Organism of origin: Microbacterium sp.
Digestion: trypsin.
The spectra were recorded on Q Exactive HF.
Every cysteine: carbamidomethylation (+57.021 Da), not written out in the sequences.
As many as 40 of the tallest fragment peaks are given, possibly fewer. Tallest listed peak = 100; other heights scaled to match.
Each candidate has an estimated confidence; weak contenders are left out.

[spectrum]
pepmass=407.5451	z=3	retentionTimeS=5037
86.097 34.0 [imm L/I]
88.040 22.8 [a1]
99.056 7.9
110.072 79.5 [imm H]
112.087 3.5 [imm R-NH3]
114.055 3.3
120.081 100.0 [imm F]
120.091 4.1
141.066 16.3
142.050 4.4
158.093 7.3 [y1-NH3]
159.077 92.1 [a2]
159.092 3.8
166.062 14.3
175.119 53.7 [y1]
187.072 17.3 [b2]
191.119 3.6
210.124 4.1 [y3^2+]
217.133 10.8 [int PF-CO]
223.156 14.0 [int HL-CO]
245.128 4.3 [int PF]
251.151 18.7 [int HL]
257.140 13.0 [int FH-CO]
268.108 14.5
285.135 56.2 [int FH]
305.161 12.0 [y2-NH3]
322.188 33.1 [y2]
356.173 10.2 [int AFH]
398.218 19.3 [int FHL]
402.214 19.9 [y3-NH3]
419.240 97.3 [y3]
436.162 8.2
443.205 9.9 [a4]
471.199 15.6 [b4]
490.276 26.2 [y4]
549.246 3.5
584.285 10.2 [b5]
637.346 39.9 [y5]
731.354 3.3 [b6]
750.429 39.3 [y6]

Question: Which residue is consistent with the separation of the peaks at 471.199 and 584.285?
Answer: The gap amounts to 113.086; the matching residue is leucine or isoleucine (L/I) at residue mass 113.084.

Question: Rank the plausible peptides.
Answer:
#1 DAFHLFAPFR | 99%

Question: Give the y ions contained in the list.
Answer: y1, y2, y3, y4, y5 and y6.

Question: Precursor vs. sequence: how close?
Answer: Taking 407.5452 as the calculated m/z, the error equals -0.3 ppm.

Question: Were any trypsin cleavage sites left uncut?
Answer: The peptide contains none.

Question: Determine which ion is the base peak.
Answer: At m/z 120.081 the ion is imm F, which denotes the immonium ion of phenylalanine.